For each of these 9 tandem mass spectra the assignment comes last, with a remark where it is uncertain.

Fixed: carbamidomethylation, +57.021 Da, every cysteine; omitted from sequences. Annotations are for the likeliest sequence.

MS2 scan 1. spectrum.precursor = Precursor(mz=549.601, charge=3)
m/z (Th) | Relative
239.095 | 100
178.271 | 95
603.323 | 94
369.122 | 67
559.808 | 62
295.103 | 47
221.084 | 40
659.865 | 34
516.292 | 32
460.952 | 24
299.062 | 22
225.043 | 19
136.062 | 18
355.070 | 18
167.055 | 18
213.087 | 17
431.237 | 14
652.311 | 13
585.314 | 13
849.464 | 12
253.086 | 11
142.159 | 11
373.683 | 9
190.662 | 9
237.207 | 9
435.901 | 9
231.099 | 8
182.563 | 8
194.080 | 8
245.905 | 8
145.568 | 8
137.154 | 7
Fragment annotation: none
Possible identities: unidentified
Precursor neutral mass: 1645.781 Da

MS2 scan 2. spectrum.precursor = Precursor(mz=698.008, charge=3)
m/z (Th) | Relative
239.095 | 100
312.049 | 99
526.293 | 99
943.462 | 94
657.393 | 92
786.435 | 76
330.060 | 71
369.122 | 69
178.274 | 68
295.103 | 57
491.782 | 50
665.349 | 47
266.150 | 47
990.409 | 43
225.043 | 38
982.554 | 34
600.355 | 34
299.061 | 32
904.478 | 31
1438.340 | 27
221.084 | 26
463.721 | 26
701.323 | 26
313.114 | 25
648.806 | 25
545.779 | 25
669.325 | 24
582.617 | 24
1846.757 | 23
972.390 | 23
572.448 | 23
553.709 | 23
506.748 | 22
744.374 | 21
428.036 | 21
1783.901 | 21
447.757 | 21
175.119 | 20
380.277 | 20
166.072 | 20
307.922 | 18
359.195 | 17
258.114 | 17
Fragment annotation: none
Possible identities: unassigned
Precursor neutral mass: 2091.002 Da

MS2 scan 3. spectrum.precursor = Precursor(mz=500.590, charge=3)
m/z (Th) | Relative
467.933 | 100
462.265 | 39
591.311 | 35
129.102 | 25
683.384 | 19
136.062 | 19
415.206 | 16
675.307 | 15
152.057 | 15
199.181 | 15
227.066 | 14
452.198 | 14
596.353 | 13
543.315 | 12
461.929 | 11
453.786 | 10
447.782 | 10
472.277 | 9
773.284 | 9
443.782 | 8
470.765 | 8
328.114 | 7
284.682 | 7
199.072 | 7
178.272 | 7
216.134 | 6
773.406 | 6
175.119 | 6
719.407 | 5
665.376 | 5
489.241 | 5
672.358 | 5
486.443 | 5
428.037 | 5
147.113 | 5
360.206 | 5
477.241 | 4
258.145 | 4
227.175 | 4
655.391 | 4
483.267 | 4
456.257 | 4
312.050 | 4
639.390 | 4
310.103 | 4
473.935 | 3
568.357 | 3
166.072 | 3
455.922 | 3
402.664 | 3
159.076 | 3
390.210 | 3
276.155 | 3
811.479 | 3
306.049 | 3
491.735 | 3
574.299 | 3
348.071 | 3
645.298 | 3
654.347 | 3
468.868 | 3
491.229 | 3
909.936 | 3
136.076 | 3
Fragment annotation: 159.076 b2, 175.119 y1, 216.134 int(SK), 258.145 int(KE), 360.206 y6++, 462.265 y4, 467.933 precursor-H3PO4+++, 470.765 b9-H3PO4++, 591.311 y5, 596.353 b6-H3PO4, 683.384 b7-H3PO4, 719.407 y6, 811.479 b8-H3PO4
Possible identities:
* ASRLS[Phospho]VSKESSIR [0.85]
* AS[Phospho]RLSVSKESSIR [0.05]
* ASRLSVS[Phospho]KESSIR [0.05]
The doubt is over which residue is modified.
Precursor neutral mass: 1498.748 Da
Residues whose order the peaks leave open: A1-S2, R3-S7, S10-I12

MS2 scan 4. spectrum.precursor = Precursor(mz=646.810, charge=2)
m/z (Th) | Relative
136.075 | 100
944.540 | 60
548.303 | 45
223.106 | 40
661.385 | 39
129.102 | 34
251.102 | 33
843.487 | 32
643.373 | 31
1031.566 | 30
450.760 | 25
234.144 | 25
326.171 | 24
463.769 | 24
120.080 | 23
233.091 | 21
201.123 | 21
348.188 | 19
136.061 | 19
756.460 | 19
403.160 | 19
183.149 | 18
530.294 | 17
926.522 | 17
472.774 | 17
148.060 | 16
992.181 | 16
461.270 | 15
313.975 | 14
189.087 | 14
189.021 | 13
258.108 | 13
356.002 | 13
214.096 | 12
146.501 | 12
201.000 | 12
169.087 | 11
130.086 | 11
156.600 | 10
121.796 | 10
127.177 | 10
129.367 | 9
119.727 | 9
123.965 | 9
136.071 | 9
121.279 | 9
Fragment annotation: 129.102 y1-H2O, 130.086 y1-NH3, 136.075 imm. Y, 189.087 int(ST), 201.123 int(LS), 223.106 a2, 233.091 b2-H2O, 234.144 y2, 251.102 b2, 348.188 y3, 461.270 y4, 472.774 y9-H3PO4++, 530.294 y5-H2O, 548.303 y5, 643.373 y6-H2O, 661.385 y6, 756.460 y7-H2O, 843.487 y8-H3PO4, 944.540 y9-H3PO4, 1031.566 y10-H3PO4
Possible identities:
* YSTS[Phospho]LLSLNSK [0.80]
* YSTSLLS[Phospho]LNSK [0.15]
The doubt is over which residue is modified.
Precursor neutral mass: 1291.605 Da

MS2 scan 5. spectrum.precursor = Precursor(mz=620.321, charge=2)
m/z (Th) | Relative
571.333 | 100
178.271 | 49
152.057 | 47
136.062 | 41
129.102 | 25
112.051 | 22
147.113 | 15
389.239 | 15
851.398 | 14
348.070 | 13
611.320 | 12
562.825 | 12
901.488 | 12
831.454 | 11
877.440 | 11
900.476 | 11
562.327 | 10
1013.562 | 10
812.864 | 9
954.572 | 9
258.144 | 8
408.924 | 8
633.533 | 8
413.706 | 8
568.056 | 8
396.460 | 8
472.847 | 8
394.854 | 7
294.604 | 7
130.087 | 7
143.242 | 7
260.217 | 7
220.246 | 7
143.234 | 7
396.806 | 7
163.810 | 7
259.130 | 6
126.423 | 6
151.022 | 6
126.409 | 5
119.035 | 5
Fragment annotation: 129.102 y1-H2O, 130.087 y1-NH3, 147.113 y1, 258.144 y2-H2O, 259.130 y2-NH3, 389.239 y3, 571.333 precursor-H3PO4++, 611.320 precursor-H2O++, 831.454 y8, 851.398 b8, 900.476 y9-H3PO4, 901.488 y9-H3PO4 isotope, 1013.562 y10-H3PO4
Possible identities:
* KLS[Phospho]GTNAVLEK [0.90]
* KLSGT[Phospho]NAVLEK [0.05]
The doubt is over which residue is modified.
Precursor neutral mass: 1238.627 Da
Residues whose order the peaks leave open: K1-S3, G4-V8, L9-E10

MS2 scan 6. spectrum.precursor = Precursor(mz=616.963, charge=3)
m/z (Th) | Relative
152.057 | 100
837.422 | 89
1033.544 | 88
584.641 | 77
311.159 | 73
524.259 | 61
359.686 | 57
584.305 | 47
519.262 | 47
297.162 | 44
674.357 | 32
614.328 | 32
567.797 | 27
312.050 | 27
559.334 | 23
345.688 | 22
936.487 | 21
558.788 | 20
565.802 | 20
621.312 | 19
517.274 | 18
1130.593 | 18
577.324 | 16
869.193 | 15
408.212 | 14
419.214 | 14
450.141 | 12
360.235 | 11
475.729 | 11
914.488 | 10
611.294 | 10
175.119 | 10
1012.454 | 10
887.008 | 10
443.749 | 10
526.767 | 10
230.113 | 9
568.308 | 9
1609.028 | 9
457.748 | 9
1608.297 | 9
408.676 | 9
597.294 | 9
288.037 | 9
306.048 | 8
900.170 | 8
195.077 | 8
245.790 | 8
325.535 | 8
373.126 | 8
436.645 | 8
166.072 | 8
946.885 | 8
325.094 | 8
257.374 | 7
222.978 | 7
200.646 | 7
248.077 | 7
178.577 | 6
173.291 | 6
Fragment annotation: 175.119 y1, 311.159 b6-H3PO4++, 359.686 b7-H3PO4++, 360.235 y3, 408.212 b8-H3PO4++, 408.676 b7++, 419.214 y7++, 457.748 b9-H3PO4++, 517.274 y9++, 524.259 b5-H3PO4, 559.334 y5, 565.802 y10++, 584.305 precursor-H3PO4+++, 584.641 precursor-H3PO4+++ isotope, 611.294 precursor-NH3+++, 614.328 y11++, 621.312 b6-H3PO4, 674.357 y6, 837.422 y7, 914.488 b9-H3PO4, 936.487 y8, 1012.454 b9, 1033.544 y9, 1130.593 y10
Possible identities:
* NRSPS[Phospho]PPPVYDAQGKR [0.60]
* NRS[Phospho]PSPPPVYDAQGKR [0.40]
The doubt is over which residue is modified.
Precursor neutral mass: 1847.867 Da

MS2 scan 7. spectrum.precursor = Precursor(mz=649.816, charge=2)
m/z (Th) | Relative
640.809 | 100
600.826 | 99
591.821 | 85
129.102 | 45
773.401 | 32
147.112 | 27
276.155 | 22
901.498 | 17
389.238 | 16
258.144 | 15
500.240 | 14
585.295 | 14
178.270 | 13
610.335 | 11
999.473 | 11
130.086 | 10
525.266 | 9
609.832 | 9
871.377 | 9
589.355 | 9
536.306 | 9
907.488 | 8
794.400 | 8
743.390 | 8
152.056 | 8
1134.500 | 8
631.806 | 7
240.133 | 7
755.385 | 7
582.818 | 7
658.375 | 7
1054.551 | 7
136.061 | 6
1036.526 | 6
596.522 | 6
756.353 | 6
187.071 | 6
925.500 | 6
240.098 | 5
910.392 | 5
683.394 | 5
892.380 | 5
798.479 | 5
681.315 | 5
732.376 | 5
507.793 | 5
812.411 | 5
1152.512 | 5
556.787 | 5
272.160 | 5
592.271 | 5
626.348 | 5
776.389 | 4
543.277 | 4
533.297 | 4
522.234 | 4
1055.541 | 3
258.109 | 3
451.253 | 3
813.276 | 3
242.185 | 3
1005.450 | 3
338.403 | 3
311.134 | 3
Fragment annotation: 129.102 y1-H2O, 130.086 y1-NH3, 147.112 y1, 187.071 b2, 242.185 int(IK), 258.144 y2-H2O, 272.160 a3, 276.155 y2, 389.238 y3, 451.253 y8-H3PO4++, 500.240 y8++, 507.793 y9-H3PO4++, 525.266 b5-H2O, 536.306 y10-H3PO4++, 543.277 b5, 556.787 y9++, 585.295 y10++, 589.355 y5, 600.826 precursor-H3PO4++, 640.809 precursor-H2O++, 658.375 y6-H3PO4, 756.353 y6, 773.401 y7-H3PO4, 812.411 b8-H3PO4, 871.377 y7, 892.380 b8-H2O, 901.498 y8-H3PO4, 910.392 b8, 925.500 b9-H3PO4, 999.473 y8, 1054.551 b10-H3PO4, 1055.541 b10-H3PO4 isotope, 1134.500 b10-H2O, 1152.512 b10
Possible identities:
* EGIKDS[Phospho]SLLEK [0.95]
Precursor neutral mass: 1297.617 Da
Residues whose order the peaks leave open: S7-L8

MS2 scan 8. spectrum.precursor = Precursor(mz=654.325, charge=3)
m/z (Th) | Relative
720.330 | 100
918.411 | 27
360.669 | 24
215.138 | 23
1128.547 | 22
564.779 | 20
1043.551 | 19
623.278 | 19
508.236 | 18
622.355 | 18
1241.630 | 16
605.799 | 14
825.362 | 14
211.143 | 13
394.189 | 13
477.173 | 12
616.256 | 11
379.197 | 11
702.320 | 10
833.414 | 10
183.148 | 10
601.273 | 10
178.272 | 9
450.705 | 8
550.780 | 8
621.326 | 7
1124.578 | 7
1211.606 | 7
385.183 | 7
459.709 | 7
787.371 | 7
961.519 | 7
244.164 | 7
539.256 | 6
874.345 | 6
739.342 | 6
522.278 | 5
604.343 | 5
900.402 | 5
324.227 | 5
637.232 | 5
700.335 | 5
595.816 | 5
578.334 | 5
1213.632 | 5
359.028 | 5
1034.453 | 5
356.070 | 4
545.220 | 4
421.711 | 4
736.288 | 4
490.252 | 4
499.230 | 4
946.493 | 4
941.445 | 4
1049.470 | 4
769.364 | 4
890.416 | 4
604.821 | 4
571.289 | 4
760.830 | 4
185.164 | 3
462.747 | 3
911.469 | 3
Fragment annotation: 183.148 int(PL-CO), 211.143 int(PL), 244.164 y2, 324.227 int(PLL), 360.669 y6++, 379.197 a3, 385.183 b7-H2O++, 394.189 b7++, 450.705 b8-H2O++, 459.709 b8++, 477.173 int(PPTT[Phospho]), 499.230 b9-H2O++, 508.236 b9++, 522.278 y9++, 564.779 b10++, 601.273 b5, 622.355 y6-H3PO4, 623.278 y5, 700.335 b6, 702.320 y6-H2O, 720.330 y6, 769.364 b7-H2O, 787.371 b7, 833.414 y7, 890.416 a8, 900.402 b8-H2O, 918.411 b8, 946.493 y8, 1043.551 y9, 1128.547 b10, 1213.632 a11, 1241.630 b11
Possible identities:
* KYDGHVSMPLLPPTT[Phospho]PK [0.80]
* KYDGHVSMPLLPPT[Phospho]TPK [0.15]
The doubt is over which residue is modified.
Precursor neutral mass: 1959.953 Da

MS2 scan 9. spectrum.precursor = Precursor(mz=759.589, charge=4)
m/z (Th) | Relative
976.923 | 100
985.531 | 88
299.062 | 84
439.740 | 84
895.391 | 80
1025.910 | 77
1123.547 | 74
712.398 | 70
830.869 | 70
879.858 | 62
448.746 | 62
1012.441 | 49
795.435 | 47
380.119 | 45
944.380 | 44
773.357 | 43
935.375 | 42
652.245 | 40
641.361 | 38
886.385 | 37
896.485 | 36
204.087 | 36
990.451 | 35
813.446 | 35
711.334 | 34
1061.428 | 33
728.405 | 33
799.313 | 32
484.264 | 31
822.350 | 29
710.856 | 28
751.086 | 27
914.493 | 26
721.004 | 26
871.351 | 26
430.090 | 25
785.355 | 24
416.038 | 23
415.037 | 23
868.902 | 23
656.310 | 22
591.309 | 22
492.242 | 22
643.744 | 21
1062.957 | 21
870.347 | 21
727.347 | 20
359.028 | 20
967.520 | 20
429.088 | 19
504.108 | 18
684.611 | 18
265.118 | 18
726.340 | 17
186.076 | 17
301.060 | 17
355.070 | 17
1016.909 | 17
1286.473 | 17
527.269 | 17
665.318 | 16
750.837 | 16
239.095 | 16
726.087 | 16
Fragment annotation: 448.746 b10-H2O++, 484.264 b11-H2O++, 527.269 y4, 641.361 b7, 656.310 y5, 665.318 y11-H3PO4++, 712.398 b8, 773.357 y13-H3PO4++, 785.355 y6, 795.435 b9-H2O, 813.446 b9, 822.350 y13++, 830.869 y14-H3PO4++, 871.351 y14-NH3++, 879.858 y14++, 895.391 y15-H3PO4++, 896.485 b10-H2O, 914.493 b10, 935.375 y15-H2O++, 944.380 y15++, 967.520 b11-H2O, 976.923 y16-H3PO4++, 985.531 b11, 1012.441 y17-H3PO4++, 1016.909 y16-H2O++, 1025.910 y16++, 1061.428 y17++, 1062.957 y18-H3PO4++, 1123.547 y9
Possible identities:
* KGLAEAAATTAYEDSES[Phospho]HPQIEEQSHR [0.95]
Precursor neutral mass: 3034.327 Da
Residues whose order the peaks leave open: K1-A7, S15-H18, P19-I21, Q24-R27

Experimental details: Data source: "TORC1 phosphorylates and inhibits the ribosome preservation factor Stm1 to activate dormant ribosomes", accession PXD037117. The study's record names Saccharomyces cerevisiae and Homo sapiens. The study asks how TORC1 controls dormant ribosomes held by the preservation factor Stm1 under rapamycin or nitrogen starvation, and whether TORC1 phosphorylates Stm1 on re-feeding; the mammalian ortholog SERBP1 is also studied. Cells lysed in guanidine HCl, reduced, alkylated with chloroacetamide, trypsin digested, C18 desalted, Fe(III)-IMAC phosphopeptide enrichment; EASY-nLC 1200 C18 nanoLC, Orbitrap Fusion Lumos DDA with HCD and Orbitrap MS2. Instrument = Orbitrap Fusion Lumos.